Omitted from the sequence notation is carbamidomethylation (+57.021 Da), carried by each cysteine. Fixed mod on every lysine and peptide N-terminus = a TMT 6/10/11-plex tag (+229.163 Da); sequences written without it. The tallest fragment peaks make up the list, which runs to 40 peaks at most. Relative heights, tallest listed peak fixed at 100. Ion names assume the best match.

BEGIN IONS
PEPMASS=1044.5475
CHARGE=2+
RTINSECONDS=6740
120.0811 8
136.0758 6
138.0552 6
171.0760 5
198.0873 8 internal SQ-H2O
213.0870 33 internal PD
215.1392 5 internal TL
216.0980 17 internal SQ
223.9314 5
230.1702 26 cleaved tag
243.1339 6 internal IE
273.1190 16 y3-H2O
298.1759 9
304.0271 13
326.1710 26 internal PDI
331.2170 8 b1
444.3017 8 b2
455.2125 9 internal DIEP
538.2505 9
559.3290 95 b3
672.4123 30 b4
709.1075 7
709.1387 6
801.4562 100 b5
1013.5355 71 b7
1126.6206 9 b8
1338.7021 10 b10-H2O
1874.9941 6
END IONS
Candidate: TIDIEPDIETLLSQQSG (prob. 0.90)
PTMs: only the fixed ones
Mass error: -1.5 ppm
Protein: Glutathione peroxidase 1 (Gpx1, P11352)
Species: Mus musculus
Measured neutral mass: 2087.080 Da
Order not shown by the fragments: P6-D7, E9-G17

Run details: Sample from Mus musculus. The sample: material: liver. Digestion was done with trypsin. Data acquired on Q Exactive HF.